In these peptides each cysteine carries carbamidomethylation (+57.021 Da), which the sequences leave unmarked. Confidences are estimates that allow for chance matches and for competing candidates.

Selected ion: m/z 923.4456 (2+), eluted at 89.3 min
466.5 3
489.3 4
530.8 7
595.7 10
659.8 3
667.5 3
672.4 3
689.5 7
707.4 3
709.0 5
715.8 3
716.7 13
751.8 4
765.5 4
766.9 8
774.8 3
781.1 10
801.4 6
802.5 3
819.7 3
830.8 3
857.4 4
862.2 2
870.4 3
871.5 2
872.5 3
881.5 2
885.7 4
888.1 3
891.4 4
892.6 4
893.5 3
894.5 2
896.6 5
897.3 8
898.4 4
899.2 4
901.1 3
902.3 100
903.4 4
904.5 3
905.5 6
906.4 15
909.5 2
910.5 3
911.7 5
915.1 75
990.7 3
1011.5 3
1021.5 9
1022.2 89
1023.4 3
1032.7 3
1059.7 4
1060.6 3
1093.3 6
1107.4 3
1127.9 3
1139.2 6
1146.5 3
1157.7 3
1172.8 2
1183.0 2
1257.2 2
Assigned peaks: 489.3 -> y4, 689.5 -> y6, 595.7 -> y10++, 716.7 -> y12++, 781.1 -> y13++, 672.4 -> y6-NH3, 801.4 -> y7-NH3, 897.3 -> b7-H2O, 802.5 -> y7-NH3 iso1, 898.4 -> b7-H2O iso1
Possible peptides: {"[Carbamyl]-IEELEEEIEAERASR": 0.75}
Neutral mass: 1844.877 Da

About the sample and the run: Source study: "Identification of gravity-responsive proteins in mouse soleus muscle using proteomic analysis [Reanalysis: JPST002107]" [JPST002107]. The sample under study is from Mus musculus. Recorded for this sample: strain: C57BL/6J; material: soleus muscle; treatment: hindlimb unloading. enzyme=trypsin. Run on LTQ Orbitrap Elite. The fragment scans are low resolution (about ±0.5 m/z).